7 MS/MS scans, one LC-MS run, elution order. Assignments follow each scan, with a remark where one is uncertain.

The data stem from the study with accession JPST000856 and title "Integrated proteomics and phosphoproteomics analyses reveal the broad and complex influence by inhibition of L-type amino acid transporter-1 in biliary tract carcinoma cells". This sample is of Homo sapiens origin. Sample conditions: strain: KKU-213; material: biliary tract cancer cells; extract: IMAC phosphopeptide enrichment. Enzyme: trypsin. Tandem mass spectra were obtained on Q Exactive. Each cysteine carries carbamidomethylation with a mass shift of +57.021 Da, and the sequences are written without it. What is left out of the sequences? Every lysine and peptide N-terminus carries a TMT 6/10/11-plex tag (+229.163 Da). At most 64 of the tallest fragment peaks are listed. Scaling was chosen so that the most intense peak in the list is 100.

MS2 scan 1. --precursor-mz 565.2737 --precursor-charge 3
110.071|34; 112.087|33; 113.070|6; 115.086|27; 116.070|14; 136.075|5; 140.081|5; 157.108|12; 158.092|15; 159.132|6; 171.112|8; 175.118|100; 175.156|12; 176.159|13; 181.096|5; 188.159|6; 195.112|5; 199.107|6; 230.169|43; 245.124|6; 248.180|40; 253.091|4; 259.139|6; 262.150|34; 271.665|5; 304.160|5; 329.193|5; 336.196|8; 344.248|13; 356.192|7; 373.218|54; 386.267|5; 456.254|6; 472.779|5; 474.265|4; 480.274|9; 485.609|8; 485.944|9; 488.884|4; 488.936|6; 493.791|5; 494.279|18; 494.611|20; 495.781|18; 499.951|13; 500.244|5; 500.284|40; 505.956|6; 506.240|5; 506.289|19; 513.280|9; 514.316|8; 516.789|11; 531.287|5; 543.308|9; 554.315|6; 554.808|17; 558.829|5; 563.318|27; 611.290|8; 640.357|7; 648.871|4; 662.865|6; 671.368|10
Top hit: RS(+79.97)SLSS(+79.97)RGTPTR
Confidence: 0.20
Other candidates: RS(+79.97)SLS(+79.97)SRGTPTR, probability 0.20; RSS(+79.97)LSS(+79.97)RGTPTR, probability 0.15; RSS(+79.97)LS(+79.97)SRGTPTR, probability 0.10; other, probability 0.35
Peak annotations (first sequence):
110.071|34 (n/a); 112.087|33 (imm(R-NH3)); 113.070|6 (n/a); 115.086|27 (n/a); 116.070|14 (n/a); 136.075|5 (n/a); 140.081|5 (n/a); 157.108|12 (y1-H2O); 158.092|15 (y1-NH3); 159.132|6 (n/a); 171.112|8 (n/a); 175.118|100 (y1); 175.156|12 (n/a); 176.159|13 (n/a); 181.096|5 (n/a); 188.159|6 (n/a); 195.112|5 (n/a); 199.107|6 (n/a); 230.169|43 (intact tag); 245.124|6 (n/a); 248.180|40 (n/a); 253.091|4 (n/a); 259.139|6 (y2-NH3); 262.150|34 (n/a); 271.665|5 (b3-H3PO4++); 304.160|5 (n/a); 329.193|5 (n/a); 336.196|8 (n/a); 344.248|13 (n/a); 356.192|7 (y3-NH3); 373.218|54 (y3); 386.267|5 (b1); 456.254|6 (y4-H2O); 472.779|5 (n/a); 474.265|4 (y4); 480.274|9 (n/a); 485.609|8 (n/a); 485.944|9 (n/a); 488.884|4 (n/a); 488.936|6 (n/a); 493.791|5 (n/a); 494.279|18 (n/a); 494.611|20 (n/a); 495.781|18 (n/a); 499.951|13 (n/a); 500.244|5 (n/a); 500.284|40 (n/a); 505.956|6 (n/a); 506.240|5 (n/a); 506.289|19 (n/a); 513.280|9 (y5-H2O); 514.316|8 (n/a); 516.789|11 (n/a); 531.287|5 (y5); 543.308|9 (n/a); 554.315|6 (n/a); 554.808|17 (n/a); 558.829|5 (n/a); 563.318|27 (n/a); 611.290|8 (n/a); 640.357|7 (n/a); 648.871|4 (n/a); 662.865|6 (n/a); 671.368|10 (n/a)

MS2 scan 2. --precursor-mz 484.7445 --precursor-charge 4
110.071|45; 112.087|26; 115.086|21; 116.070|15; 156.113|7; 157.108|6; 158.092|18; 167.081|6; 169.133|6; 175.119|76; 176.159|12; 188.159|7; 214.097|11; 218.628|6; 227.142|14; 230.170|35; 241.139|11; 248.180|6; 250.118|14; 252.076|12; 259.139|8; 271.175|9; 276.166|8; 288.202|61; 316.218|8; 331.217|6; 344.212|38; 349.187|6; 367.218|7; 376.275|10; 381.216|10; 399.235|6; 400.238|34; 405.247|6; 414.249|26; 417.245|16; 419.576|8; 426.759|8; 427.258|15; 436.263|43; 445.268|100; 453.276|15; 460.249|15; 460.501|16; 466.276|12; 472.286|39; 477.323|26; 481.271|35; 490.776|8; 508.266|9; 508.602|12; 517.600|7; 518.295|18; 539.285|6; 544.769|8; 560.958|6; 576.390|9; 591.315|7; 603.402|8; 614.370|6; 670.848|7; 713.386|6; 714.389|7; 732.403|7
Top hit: NHLREES(+79.97)SRTEIR
Confidence: 0.85
Other candidates: NHLREESS(+79.97)RTEIR, probability 0.10
Modified residues: phosphorylation on S7
Theoretical neutral mass: 1934.9526 Da
Share of listed intensity explained: 45%
Order not shown by the fragments: L3-S7, S8-R9
Peak annotations (first sequence):
110.071|45 (imm(H)); 112.087|26 (imm(R-NH3)); 115.086|21 (n/a); 116.070|15 (n/a); 156.113|7 (n/a); 157.108|6 (y1-H2O); 158.092|18 (y1-NH3); 167.081|6 (n/a); 169.133|6 (n/a); 175.119|76 (y1); 176.159|12 (n/a); 188.159|7 (n/a); 214.097|11 (n/a); 218.628|6 (n/a); 227.142|14 (n/a); 230.170|35 (intact tag); 241.139|11 (b2++); 248.180|6 (n/a); 250.118|14 (n/a); 252.076|12 (n/a); 259.139|8 (n/a); 271.175|9 (y2-NH3); 276.166|8 (n/a); 288.202|61 (y2); 316.218|8 (a1); 331.217|6 (n/a); 344.212|38 (b1); 349.187|6 (n/a); 367.218|7 (b4-NH3++); 376.275|10 (n/a); 381.216|10 (y6++); 399.235|6 (y3-H2O); 400.238|34 (n/a); 405.247|6 (n/a); 414.249|26 (n/a); 417.245|16 (y3); 419.576|8 (n/a); 426.759|8 (n/a); 427.258|15 (n/a); 436.263|43 (n/a); 445.268|100 (n/a); 453.276|15 (a2); 460.249|15 (parent-H3PO4++++); 460.501|16 (parent-H3PO4++++ isotope); 466.276|12 (n/a); 472.286|39 (n/a); 477.323|26 (n/a); 481.271|35 (b2); 490.776|8 (n/a); 508.266|9 (n/a); 508.602|12 (n/a); 517.600|7 (n/a); 518.295|18 (y4); 539.285|6 (b7-H3PO4++); 544.769|8 (y9-H3PO4++); 560.958|6 (n/a); 576.390|9 (n/a); 591.315|7 (n/a); 603.402|8 (n/a); 614.370|6 (n/a); 670.848|7 (n/a); 713.386|6 (n/a); 714.389|7 (n/a); 732.403|7 (n/a)

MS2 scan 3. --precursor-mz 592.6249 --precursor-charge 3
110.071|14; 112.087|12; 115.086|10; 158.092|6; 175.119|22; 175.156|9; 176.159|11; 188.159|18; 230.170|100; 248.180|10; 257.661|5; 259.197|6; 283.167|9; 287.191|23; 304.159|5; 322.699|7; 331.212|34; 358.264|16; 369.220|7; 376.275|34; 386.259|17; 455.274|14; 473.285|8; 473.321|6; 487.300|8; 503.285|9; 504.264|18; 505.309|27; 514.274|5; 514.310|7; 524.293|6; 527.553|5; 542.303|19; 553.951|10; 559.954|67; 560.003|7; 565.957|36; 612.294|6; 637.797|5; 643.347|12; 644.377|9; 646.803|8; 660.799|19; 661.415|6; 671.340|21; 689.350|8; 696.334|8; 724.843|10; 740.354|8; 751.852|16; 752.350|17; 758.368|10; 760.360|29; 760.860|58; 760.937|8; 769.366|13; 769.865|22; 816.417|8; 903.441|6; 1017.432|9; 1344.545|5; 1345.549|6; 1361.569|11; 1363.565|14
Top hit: GVS(+79.97)SESSGDREK
Confidence: 0.50
Other candidates: GVSS(+79.97)ESSGDREK, probability 0.45
Peak annotations (first sequence):
110.071|14 (n/a); 112.087|12 (imm(R-NH3)); 115.086|10 (n/a); 158.092|6 (n/a); 175.119|22 (n/a); 175.156|9 (n/a); 176.159|11 (n/a); 188.159|18 (n/a); 230.170|100 (intact tag); 248.180|10 (n/a); 257.661|5 (n/a); 259.197|6 (a1); 283.167|9 (n/a); 287.191|23 (b1); 304.159|5 (n/a); 322.699|7 (y3-NH3++); 331.212|34 (y3++); 358.264|16 (a2); 369.220|7 (n/a); 376.275|34 (y1); 386.259|17 (b2); 455.274|14 (n/a); 473.285|8 (n/a); 473.321|6 (n/a); 487.300|8 (n/a); 503.285|9 (n/a); 504.264|18 (y7++); 505.309|27 (n/a); 514.274|5 (n/a); 514.310|7 (n/a); 524.293|6 (n/a); 527.553|5 (n/a); 542.303|19 (n/a); 553.951|10 (n/a); 559.954|67 (n/a); 560.003|7 (n/a); 565.957|36 (n/a); 612.294|6 (n/a); 637.797|5 (n/a); 643.347|12 (n/a); 644.377|9 (n/a); 646.803|8 (n/a); 660.799|19 (n/a); 661.415|6 (y3); 671.340|21 (n/a); 689.350|8 (n/a); 696.334|8 (n/a); 724.843|10 (n/a); 740.354|8 (n/a); 751.852|16 (n/a); 752.350|17 (n/a); 758.368|10 (n/a); 760.360|29 (n/a); 760.860|58 (n/a); 760.937|8 (n/a); 769.366|13 (n/a); 769.865|22 (n/a); 816.417|8 (n/a); 903.441|6 (n/a); 1017.432|9 (n/a); 1344.545|5 (n/a); 1345.549|6 (n/a); 1361.569|11 (n/a); 1363.565|14 (n/a)

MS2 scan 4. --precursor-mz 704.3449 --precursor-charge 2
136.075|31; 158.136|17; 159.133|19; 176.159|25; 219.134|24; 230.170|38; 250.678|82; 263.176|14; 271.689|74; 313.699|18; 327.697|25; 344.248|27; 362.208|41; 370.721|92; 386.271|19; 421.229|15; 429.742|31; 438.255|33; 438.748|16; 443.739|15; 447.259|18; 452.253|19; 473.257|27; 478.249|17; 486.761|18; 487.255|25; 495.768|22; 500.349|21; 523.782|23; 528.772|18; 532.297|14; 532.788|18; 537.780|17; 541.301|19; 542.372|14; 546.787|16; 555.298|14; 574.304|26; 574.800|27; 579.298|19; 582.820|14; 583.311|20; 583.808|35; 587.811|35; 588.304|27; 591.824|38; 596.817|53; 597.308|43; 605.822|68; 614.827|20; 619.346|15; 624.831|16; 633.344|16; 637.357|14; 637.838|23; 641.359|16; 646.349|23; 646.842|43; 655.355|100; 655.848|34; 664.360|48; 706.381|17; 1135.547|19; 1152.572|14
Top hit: RRES(+79.97)YSTTV
Confidence: 0.98
Modified residues: phosphorylation on S4
Theoretical neutral mass: 1406.6758 Da
Share of listed intensity explained: 23%
Order not shown by the fragments: E3-T7, T8-V9
Peak annotations:
136.075|31 (imm(Y)); 158.136|17 (n/a); 159.133|19 (n/a); 176.159|25 (n/a); 219.134|24 (y2); 230.170|38 (intact tag); 250.678|82 (n/a); 263.176|14 (n/a); 271.689|74 (n/a); 313.699|18 (n/a); 327.697|25 (n/a); 344.248|27 (n/a); 362.208|41 (n/a); 370.721|92 (b4-H3PO4++); 386.271|19 (b1); 421.229|15 (n/a); 429.742|31 (n/a); 438.255|33 (n/a); 438.748|16 (n/a); 443.739|15 (n/a); 447.259|18 (n/a); 452.253|19 (b5-H3PO4++); 473.257|27 (n/a); 478.249|17 (n/a); 486.761|18 (n/a); 487.255|25 (n/a); 495.768|22 (b6-H3PO4++); 500.349|21 (n/a); 523.782|23 (n/a); 528.772|18 (n/a); 532.297|14 (n/a); 532.788|18 (n/a); 537.780|17 (n/a); 541.301|19 (n/a); 542.372|14 (b2); 546.787|16 (n/a); 555.298|14 (n/a); 574.304|26 (n/a); 574.800|27 (n/a); 579.298|19 (n/a); 582.820|14 (n/a); 583.311|20 (n/a); 583.808|35 (n/a); 587.811|35 (n/a); 588.304|27 (n/a); 591.824|38 (n/a); 596.817|53 (b8-H3PO4++); 597.308|43 (n/a); 605.822|68 (n/a); 614.827|20 (n/a); 619.346|15 (n/a); 624.831|16 (n/a); 633.344|16 (n/a); 637.357|14 (n/a); 637.838|23 (n/a); 641.359|16 (n/a); 646.349|23 (n/a); 646.842|43 (n/a); 655.355|100 (parent-H3PO4++); 655.848|34 (n/a); 664.360|48 (n/a); 706.381|17 (n/a); 1135.547|19 (n/a); 1152.572|14 (n/a)

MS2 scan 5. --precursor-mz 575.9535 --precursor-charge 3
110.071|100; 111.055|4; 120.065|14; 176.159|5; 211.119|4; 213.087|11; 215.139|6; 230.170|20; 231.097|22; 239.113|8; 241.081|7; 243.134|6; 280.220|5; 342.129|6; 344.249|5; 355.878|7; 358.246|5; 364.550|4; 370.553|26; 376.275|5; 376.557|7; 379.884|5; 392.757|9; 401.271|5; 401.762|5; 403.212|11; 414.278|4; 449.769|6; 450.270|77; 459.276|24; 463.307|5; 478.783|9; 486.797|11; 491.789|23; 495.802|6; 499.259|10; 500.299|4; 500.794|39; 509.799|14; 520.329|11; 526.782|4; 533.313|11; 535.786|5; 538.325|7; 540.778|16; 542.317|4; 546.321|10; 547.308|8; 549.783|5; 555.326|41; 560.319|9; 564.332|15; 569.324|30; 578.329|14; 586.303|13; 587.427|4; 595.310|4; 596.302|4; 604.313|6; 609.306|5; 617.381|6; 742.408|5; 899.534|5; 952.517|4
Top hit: KQS(+79.97)DTHLEET
Confidence: 0.90
Other candidates: KQSDT(+79.97)HLEET, probability 0.10
Modified residues: phosphorylation on S3
Theoretical neutral mass: 1724.8388 Da
Share of listed intensity explained: 49%
Order not shown by the fragments: S3-D4, H6-E9
Peak annotations (first sequence):
110.071|100 (imm(H)); 111.055|4 (n/a); 120.065|14 (y1); 176.159|5 (n/a); 211.119|4 (int TH-CO); 213.087|11 (n/a); 215.139|6 (int LE-CO); 230.170|20 (intact tag); 231.097|22 (y2-H2O); 239.113|8 (int TH); 241.081|7 (n/a); 243.134|6 (int LE); 280.220|5 (n/a); 342.129|6 (n/a); 344.249|5 (n/a); 355.878|7 (n/a); 358.246|5 (b2++); 364.550|4 (n/a); 370.553|26 (n/a); 376.275|5 (n/a); 376.557|7 (n/a); 379.884|5 (n/a); 392.757|9 (b3-H3PO4++); 401.271|5 (n/a); 401.762|5 (n/a); 403.212|11 (n/a); 414.278|4 (n/a); 449.769|6 (n/a); 450.270|77 (b4-H3PO4++); 459.276|24 (n/a); 463.307|5 (n/a); 478.783|9 (n/a); 486.797|11 (n/a); 491.789|23 (n/a); 495.802|6 (n/a); 499.259|10 (b4++); 500.299|4 (n/a); 500.794|39 (b5-H3PO4++); 509.799|14 (n/a); 520.329|11 (n/a); 526.782|4 (n/a); 533.313|11 (n/a); 535.786|5 (n/a); 538.325|7 (n/a); 540.778|16 (b5-H2O++); 542.317|4 (n/a); 546.321|10 (n/a); 547.308|8 (n/a); 549.783|5 (b5++); 555.326|41 (n/a); 560.319|9 (n/a); 564.332|15 (n/a); 569.324|30 (b6-H3PO4++); 578.329|14 (n/a); 586.303|13 (n/a); 587.427|4 (b1); 595.310|4 (n/a); 596.302|4 (n/a); 604.313|6 (n/a); 609.306|5 (b6-H2O++); 617.381|6 (n/a); 742.408|5 (n/a); 899.534|5 (b4-H3PO4); 952.517|4 (n/a)

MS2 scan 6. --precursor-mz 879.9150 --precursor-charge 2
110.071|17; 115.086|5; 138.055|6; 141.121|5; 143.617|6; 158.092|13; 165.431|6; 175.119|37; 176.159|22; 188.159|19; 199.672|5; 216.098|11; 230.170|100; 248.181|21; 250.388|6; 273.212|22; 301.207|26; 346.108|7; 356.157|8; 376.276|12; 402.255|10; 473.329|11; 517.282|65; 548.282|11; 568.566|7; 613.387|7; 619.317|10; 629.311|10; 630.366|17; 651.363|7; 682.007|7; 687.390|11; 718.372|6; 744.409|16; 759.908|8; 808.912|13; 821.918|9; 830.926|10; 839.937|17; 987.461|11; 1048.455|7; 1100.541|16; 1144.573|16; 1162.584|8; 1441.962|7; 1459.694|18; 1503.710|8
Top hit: ATDLGGTS(+79.97)QAGTSQR
Confidence: 0.65
Other candidates: ATDLGGT(+79.97)SQAGTSQR, probability 0.35
Peak annotations (first sequence):
110.071|17 (n/a); 115.086|5 (n/a); 138.055|6 (n/a); 141.121|5 (n/a); 143.617|6 (n/a); 158.092|13 (y1-NH3); 165.431|6 (n/a); 175.119|37 (y1); 176.159|22 (n/a); 188.159|19 (n/a); 199.672|5 (n/a); 216.098|11 (int GGT); 230.170|100 (intact tag); 248.181|21 (n/a); 250.388|6 (n/a); 273.212|22 (a1); 301.207|26 (b1); 346.108|7 (n/a); 356.157|8 (n/a); 376.276|12 (n/a); 402.255|10 (b2); 473.329|11 (n/a); 517.282|65 (b3); 548.282|11 (y5); 568.566|7 (n/a); 613.387|7 (n/a); 619.317|10 (y6); 629.311|10 (n/a); 630.366|17 (b4); 651.363|7 (n/a); 682.007|7 (n/a); 687.390|11 (b5); 718.372|6 (n/a); 744.409|16 (b6); 759.908|8 (n/a); 808.912|13 (n/a); 821.918|9 (n/a); 830.926|10 (parent-H3PO4++); 839.937|17 (n/a); 987.461|11 (n/a); 1048.455|7 (n/a); 1100.541|16 (n/a); 1144.573|16 (y12-H3PO4); 1162.584|8 (n/a); 1441.962|7 (n/a); 1459.694|18 (n/a); 1503.710|8 (n/a)

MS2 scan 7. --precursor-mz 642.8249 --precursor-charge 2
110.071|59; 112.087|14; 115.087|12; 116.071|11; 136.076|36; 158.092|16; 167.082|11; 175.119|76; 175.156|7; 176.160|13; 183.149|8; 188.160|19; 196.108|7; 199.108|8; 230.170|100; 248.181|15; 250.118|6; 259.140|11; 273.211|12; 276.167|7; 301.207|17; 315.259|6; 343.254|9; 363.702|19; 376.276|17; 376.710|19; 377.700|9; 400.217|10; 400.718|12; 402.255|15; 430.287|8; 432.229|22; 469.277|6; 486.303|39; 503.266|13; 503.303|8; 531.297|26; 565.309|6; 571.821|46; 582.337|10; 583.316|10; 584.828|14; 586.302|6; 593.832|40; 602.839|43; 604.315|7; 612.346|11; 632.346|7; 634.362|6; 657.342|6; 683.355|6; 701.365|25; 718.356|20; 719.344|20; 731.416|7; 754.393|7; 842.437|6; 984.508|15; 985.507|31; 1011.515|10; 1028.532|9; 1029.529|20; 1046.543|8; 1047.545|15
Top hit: ATETS(+79.97)PLTR
Confidence: 0.98
Modified residues: phosphorylation on S5
Theoretical neutral mass: 1283.6325 Da
Share of listed intensity explained: 38%
Order not shown by the fragments: P6-L7
Peak annotations:
110.071|59 (n/a); 112.087|14 (imm(R-NH3)); 115.087|12 (n/a); 116.071|11 (n/a); 136.076|36 (n/a); 158.092|16 (y1-NH3); 167.082|11 (n/a); 175.119|76 (y1); 175.156|7 (n/a); 176.160|13 (n/a); 183.149|8 (n/a); 188.160|19 (n/a); 196.108|7 (n/a); 199.108|8 (n/a); 230.170|100 (intact tag); 248.181|15 (n/a); 250.118|6 (n/a); 259.140|11 (y2-NH3); 273.211|12 (a1); 276.167|7 (y2); 301.207|17 (b1); 315.259|6 (n/a); 343.254|9 (n/a); 363.702|19 (n/a); 376.276|17 (n/a); 376.710|19 (n/a); 377.700|9 (n/a); 400.217|10 (n/a); 400.718|12 (n/a); 402.255|15 (b2); 430.287|8 (n/a); 432.229|22 (n/a); 469.277|6 (y4-NH3); 486.303|39 (y4); 503.266|13 (n/a); 503.303|8 (a3); 531.297|26 (b3); 565.309|6 (n/a); 571.821|46 (n/a); 582.337|10 (n/a); 583.316|10 (n/a); 584.828|14 (n/a); 586.302|6 (n/a); 593.832|40 (parent-H3PO4++); 602.839|43 (n/a); 604.315|7 (n/a); 612.346|11 (n/a); 632.346|7 (b4); 634.362|6 (n/a); 657.342|6 (n/a); 683.355|6 (n/a); 701.365|25 (b5-H3PO4); 718.356|20 (n/a); 719.344|20 (n/a); 731.416|7 (n/a); 754.393|7 (n/a); 842.437|6 (n/a); 984.508|15 (n/a); 985.507|31 (n/a); 1011.515|10 (n/a); 1028.532|9 (n/a); 1029.529|20 (n/a); 1046.543|8 (n/a); 1047.545|15 (n/a)